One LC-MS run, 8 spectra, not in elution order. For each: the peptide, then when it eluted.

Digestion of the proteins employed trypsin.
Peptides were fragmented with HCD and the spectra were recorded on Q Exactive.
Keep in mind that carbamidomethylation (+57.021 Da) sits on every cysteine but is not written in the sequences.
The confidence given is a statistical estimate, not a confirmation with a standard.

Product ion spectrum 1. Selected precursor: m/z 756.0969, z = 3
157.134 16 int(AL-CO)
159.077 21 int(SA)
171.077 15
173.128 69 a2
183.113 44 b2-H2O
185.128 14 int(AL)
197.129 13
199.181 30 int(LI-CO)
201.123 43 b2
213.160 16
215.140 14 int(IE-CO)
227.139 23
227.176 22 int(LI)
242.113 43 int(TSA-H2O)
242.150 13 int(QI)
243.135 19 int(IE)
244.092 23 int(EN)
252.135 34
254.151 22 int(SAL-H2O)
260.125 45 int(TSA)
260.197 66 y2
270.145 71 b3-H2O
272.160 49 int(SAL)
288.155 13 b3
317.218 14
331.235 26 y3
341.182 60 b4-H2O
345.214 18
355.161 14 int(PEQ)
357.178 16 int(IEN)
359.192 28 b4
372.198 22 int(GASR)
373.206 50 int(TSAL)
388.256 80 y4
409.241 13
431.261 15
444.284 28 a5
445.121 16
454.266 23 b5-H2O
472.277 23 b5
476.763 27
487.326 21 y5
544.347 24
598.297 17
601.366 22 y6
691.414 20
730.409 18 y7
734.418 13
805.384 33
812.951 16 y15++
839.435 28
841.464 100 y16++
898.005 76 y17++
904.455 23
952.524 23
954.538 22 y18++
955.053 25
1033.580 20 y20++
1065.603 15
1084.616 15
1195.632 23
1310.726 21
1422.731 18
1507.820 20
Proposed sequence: VTSALIGASRPEQIIENVGALK (confidence 99%)
RT (min): 19.8

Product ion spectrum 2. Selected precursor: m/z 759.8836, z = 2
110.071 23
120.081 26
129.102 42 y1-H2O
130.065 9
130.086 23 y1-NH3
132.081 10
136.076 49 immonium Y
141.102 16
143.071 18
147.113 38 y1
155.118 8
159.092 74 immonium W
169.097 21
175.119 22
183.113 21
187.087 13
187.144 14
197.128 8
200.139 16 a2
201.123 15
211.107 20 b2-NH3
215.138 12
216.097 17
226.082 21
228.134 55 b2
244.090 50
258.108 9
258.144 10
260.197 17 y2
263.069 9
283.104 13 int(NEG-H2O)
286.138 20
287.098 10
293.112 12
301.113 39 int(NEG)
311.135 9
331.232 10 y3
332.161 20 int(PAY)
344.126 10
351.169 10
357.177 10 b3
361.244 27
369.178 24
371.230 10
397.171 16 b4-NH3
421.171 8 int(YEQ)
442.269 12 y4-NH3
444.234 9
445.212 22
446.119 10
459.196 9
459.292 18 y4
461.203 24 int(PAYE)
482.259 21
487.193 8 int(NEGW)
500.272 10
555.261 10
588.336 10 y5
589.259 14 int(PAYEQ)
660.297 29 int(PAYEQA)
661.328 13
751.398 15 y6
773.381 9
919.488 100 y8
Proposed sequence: INEGWPAYEQALK (confidence 99%)
RT (min): 17.6

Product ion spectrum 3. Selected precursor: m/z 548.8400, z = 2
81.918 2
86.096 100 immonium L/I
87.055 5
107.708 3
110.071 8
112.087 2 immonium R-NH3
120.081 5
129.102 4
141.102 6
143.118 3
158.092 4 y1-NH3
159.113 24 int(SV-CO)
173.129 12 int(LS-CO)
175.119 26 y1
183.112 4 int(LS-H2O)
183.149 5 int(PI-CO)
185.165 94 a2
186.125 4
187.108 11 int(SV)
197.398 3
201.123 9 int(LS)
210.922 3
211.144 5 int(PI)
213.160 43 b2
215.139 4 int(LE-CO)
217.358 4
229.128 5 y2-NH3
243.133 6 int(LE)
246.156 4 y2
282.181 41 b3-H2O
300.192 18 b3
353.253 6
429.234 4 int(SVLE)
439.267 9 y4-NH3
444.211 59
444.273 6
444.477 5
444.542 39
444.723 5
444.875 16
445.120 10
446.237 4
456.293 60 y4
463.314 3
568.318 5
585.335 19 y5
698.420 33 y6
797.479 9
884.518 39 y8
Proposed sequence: VLSVLEPIAR (confidence 99%)
RT (min): 19.5

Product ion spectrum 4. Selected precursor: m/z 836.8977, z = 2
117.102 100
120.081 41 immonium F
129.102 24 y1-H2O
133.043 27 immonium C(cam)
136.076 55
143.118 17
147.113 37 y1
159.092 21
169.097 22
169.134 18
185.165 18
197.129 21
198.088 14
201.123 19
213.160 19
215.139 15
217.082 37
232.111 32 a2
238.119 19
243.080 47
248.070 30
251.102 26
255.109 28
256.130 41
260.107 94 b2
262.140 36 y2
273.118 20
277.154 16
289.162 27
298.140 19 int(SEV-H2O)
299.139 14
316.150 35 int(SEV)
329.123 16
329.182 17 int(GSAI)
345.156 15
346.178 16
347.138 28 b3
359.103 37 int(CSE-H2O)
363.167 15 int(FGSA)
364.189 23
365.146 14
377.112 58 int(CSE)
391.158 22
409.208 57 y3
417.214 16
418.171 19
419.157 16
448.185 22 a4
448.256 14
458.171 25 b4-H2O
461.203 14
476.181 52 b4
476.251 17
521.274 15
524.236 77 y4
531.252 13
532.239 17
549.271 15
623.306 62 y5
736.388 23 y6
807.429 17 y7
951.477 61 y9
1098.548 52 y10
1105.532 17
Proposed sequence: VCSEVFGSAIVDFDK (confidence 99%)
RT (min): 20.8

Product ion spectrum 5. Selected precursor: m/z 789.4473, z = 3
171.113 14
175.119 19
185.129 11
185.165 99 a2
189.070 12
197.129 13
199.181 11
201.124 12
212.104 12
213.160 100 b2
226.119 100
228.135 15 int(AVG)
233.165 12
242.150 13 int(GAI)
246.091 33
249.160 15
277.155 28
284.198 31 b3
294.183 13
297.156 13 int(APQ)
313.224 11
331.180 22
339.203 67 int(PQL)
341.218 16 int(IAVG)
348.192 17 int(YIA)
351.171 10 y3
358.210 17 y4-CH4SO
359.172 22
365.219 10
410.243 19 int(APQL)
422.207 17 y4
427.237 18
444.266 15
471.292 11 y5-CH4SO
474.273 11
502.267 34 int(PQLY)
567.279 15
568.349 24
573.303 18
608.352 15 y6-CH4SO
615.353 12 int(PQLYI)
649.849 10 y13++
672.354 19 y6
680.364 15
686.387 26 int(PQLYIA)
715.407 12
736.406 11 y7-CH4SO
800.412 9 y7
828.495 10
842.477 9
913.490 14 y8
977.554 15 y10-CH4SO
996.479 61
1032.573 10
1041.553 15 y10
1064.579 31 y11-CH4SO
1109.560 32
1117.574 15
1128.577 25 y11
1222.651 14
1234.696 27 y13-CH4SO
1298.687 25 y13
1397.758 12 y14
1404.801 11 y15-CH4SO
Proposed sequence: IVAPQLYIAVGISGAIQHLAGM[Oxidation]K (confidence 99%)
RT (min): 26.9

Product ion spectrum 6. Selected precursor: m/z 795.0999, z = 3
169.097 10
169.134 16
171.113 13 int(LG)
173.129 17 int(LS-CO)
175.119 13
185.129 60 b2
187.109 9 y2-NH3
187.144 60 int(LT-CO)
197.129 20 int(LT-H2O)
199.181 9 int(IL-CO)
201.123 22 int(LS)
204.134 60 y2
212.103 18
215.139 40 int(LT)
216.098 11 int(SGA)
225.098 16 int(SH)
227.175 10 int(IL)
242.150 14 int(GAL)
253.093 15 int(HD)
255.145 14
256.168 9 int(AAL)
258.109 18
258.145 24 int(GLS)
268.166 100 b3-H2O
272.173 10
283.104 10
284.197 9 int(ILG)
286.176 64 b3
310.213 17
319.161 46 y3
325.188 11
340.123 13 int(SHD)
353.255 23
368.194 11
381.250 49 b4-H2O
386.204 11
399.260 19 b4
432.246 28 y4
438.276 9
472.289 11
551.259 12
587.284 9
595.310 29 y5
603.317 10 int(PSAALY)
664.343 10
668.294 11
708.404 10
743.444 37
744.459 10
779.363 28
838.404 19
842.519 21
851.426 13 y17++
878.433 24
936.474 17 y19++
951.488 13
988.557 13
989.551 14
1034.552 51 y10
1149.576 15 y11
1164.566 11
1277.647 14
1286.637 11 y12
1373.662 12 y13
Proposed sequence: ALTILGLSGALSHDPSAALYIDGK (confidence 99%)
RT (min): 23.6

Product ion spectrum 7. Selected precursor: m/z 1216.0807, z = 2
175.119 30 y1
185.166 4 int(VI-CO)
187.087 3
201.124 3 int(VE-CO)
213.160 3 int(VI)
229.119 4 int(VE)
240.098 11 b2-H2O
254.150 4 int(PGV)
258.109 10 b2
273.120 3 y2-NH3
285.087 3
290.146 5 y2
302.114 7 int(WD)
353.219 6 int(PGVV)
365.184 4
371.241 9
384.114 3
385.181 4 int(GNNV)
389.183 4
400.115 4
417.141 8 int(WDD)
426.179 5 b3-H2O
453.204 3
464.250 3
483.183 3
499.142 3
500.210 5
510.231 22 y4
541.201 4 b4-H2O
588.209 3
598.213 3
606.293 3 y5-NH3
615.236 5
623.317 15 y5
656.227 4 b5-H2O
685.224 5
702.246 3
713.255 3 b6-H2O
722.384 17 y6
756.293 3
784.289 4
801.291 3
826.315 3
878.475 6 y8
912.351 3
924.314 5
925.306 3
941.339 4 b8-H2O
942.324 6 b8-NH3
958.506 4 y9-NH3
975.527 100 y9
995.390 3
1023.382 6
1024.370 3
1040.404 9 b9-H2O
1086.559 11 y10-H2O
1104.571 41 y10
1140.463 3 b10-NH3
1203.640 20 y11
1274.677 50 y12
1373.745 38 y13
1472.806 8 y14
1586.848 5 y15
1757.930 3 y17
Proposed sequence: EQWDDGNNVVAVEPGVVIGYDR (confidence 99%)
RT (min): 20.9

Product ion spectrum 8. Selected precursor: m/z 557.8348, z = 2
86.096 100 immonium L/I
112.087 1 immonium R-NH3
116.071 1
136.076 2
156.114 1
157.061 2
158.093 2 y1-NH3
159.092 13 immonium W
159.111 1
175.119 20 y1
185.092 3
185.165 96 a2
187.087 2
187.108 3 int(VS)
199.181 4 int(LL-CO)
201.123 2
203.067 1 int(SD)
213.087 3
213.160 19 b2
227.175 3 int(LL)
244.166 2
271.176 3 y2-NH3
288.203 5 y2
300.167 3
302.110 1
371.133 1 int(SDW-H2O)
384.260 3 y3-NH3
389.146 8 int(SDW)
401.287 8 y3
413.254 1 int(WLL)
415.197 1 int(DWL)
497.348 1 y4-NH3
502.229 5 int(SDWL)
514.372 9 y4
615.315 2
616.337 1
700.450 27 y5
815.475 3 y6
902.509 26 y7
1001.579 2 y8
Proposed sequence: LVSDWLLIR (confidence 99%)
RT (min): 23.1